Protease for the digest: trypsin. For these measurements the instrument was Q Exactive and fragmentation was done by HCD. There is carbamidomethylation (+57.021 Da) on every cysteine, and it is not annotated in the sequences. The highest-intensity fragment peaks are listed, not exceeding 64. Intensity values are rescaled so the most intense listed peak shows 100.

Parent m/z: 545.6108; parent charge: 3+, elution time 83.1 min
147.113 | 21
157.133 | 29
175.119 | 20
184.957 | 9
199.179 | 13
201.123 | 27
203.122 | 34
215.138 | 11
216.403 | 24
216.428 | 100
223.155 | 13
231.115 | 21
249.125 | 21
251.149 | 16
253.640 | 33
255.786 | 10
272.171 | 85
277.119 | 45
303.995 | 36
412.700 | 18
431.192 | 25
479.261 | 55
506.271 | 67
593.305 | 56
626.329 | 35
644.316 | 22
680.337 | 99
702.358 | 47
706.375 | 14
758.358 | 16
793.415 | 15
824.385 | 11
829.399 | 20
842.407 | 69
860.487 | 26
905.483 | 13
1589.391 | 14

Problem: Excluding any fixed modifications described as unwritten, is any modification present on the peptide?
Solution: Nope.

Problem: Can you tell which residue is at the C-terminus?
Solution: Arginine [R].

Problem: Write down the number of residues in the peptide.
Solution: 14 residues long.

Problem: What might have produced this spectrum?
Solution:
#1 HIEVFTDLSSPFSR	0.99

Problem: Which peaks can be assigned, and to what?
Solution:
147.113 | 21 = unknown
157.133 | 29 = unknown
175.119 | 20 = y1
184.957 | 9 = unknown
199.179 | 13 = unknown
201.123 | 27 = int LS
203.122 | 34 = unknown
215.138 | 11 = unknown
216.403 | 24 = unknown
216.428 | 100 = unknown
223.155 | 13 = a2
231.115 | 21 = int FT-H2O
249.125 | 21 = int FT
251.149 | 16 = b2
253.640 | 33 = y4++
255.786 | 10 = unknown
272.171 | 85 = unknown
277.119 | 45 = unknown
303.995 | 36 = unknown
412.700 | 18 = b7-H2O++
431.192 | 25 = unknown
479.261 | 55 = b4
506.271 | 67 = y4
593.305 | 56 = y5
626.329 | 35 = b5
644.316 | 22 = unknown
680.337 | 99 = y6
702.358 | 47 = unknown
706.375 | 14 = unknown
758.358 | 16 = unknown
793.415 | 15 = y7
824.385 | 11 = b7-H2O
829.399 | 20 = unknown
842.407 | 69 = b7
860.487 | 26 = unknown
905.483 | 13 = unknown
1589.391 | 14 = unknown

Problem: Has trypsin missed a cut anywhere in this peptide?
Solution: None present.